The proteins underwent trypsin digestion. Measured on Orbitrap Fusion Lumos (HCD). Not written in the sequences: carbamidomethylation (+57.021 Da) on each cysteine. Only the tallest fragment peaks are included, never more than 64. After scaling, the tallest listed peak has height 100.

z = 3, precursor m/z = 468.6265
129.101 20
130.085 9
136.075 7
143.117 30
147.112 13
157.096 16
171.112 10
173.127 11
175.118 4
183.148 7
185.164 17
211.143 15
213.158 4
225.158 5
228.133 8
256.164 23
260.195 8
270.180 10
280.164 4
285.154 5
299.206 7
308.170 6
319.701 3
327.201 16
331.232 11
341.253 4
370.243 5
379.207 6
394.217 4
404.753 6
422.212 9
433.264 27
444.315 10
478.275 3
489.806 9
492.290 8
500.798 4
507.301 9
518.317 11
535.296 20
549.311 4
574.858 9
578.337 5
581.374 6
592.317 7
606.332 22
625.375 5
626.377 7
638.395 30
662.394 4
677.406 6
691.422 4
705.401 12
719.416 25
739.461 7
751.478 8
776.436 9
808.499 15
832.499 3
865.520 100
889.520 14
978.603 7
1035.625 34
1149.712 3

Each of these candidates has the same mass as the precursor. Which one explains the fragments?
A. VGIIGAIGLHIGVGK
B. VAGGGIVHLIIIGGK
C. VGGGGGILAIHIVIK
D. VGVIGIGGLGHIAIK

D: VGVIGIGGLGHIAIK.

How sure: 0.99
Identified fragments: 147.112: y(1) +K | 260.195: y(2) +I | 331.232: y(3) +A | 444.315: y(4) +I | 581.374: y(5) +H | 638.395: y(6) +G | 319.701: y(6)++ | 751.478: y(7) +L | 808.499: y(8) +G | 404.753: y(8)++ | 865.520: y(9) +G | 433.264: y(9)++ | 978.603: y(10) +I | 489.806: y(10)++ | 1035.625: y(11) +G | 518.317: y(11)++ | 574.858: y(12)++ +I | 157.096: b(2) +VG | 256.164: b(3) +V | 130.085: y(1)-NH3 | 129.101: a(2) | 143.117: internal IG-CO | 171.112: internal IG | 185.164: internal VI-CO | 213.158: internal VI | 228.133: internal GIG | 270.180: internal GVI | 285.154: internal GIGG | 308.170: internal LGH | 327.201: internal GVIG | 379.207: internal GHIA